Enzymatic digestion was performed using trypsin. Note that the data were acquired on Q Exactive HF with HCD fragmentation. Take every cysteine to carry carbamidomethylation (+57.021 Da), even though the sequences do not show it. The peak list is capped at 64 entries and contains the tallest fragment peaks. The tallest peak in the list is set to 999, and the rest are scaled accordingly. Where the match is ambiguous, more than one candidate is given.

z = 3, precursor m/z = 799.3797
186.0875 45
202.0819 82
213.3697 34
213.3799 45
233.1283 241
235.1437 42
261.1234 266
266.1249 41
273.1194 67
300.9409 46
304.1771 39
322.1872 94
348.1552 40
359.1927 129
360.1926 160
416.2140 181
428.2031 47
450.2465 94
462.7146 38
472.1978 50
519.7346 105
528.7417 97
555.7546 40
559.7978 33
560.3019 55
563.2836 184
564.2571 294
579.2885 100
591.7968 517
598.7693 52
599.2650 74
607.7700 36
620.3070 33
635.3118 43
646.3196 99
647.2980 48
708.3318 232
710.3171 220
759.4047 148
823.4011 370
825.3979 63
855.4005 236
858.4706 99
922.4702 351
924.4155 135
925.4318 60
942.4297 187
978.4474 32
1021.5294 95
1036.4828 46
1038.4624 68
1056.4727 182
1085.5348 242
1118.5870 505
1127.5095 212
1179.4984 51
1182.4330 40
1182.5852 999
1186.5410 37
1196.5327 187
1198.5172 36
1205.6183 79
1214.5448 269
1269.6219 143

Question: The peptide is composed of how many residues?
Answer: It has 21 residues.

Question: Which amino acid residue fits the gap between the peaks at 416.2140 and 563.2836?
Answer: The observed gap, 147.0696, agrees with the residue mass of phenylalanine (F), 147.0684.

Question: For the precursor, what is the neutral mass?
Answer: Result 2395.117 Da; calc: (m/z − 1.00728) × 3.

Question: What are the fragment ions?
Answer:
y3 359.1927
y4 416.2140
y5 563.2836
y6 710.3171
y7 823.4011
y8 922.4702
y9 1085.5348
y10 1182.5852
y10^2 591.7968
y11 1269.6219
y11^2 635.3118
b3 322.1872
b4 450.2465
b5 579.2885
b6 708.3318
b7 855.4005
b7^2 428.2031
b8 942.4297
b9 1056.4727
b9^2 528.7417
b10 1127.5095
b10^2 564.2571
b11 1214.5448
b11^2 607.7700
y6-64 646.3196
y7-64 759.4047
y8-64 858.4706
y9-64 1021.5294
y10-64 1118.5870
y10-64^2 559.7978
y11-64 1205.6183
b3-18 304.1771
b8-18 924.4155
b8-18^2 462.7146
b9-18 1038.4624
b9-18^2 519.7346
b11-18 1196.5327
b11-18^2 598.7693
b11-17^2 599.2650
b12-18^2 647.2980
a11 1186.5410
NA internal 186.0875
SN internal 202.0819
PY-28 internal 233.1283
PY internal 261.1234
HQ internal 266.1249
SNA internal 273.1194
SPY internal 348.1552
PYV internal 360.1926
PYVIM[Oxidation] internal 620.3070

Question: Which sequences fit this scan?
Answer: ALHQEEFSNASPYVIM[Oxidation]FGPDK
Estimated probability: 0.99

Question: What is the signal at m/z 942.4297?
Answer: The ion b8 gives the peak at m/z 942.4297; it corresponds to the first 8 residues (ALHQEEFS), charge 1+.

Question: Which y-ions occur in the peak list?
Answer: y3, y4, y5, y6, y7, y8, y9, y10 and y11.

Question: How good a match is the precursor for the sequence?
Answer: That is an error of +0.8 ppm, since the calculated m/z is 799.3791.